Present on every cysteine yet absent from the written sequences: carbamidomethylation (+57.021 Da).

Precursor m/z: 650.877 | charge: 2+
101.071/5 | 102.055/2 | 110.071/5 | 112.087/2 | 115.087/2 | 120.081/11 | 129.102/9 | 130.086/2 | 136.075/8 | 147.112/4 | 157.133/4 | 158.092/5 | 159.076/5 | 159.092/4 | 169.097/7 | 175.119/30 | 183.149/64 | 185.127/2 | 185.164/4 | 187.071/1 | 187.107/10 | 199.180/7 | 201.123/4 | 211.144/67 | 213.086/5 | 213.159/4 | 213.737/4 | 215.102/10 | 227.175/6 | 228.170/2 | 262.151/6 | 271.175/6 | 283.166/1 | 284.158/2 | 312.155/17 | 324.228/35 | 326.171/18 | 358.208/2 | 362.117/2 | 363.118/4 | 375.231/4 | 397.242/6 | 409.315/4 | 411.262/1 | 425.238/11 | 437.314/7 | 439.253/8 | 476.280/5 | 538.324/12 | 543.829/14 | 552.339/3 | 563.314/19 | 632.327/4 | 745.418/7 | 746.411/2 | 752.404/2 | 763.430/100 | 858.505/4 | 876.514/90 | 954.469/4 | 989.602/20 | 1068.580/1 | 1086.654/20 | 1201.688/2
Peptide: VDPLLLSSTLSR
Match probability: 0.99
Competing matches: none
Modifications: none
Monoisotopic mass: 1299.7398 Da
Explained intensity: 84%
Cleavages seen: 10 of 11
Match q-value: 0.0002
Protein: SHSP domain-containing protein (DPMN_013538, A0A9D4S2L9)
Protein positions: 135-146
Neutral mass: 1299.739 Da
Identified fragments:
mz,ion
112.087,immonium R-NH3
158.092,y1-NH3
175.119,y1
183.149,int PL-CO
187.107,a2
199.180,int LL-CO
201.123,int LS
211.144,int PL
213.086,int DP
215.102,b2
227.175,int LL
262.151,y2
284.158,a3
312.155,b3
324.228,int PLL
326.171,int DPL
358.208,y3-NH3
375.231,y3
397.242,a4
425.238,b4
437.314,int PLLL
439.253,int DPLL
476.280,y4
538.324,b5
543.829,y10++
563.314,y5
745.418,y7-H2O
763.430,y7
858.505,y8-H2O
876.514,y8
989.602,y9
1086.654,y10
1201.688,y11

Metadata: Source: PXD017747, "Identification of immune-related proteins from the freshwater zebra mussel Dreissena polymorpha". Organism of origin: Dreissena polymorpha. The protease here was trypsin. Instrument = Q Exactive HF.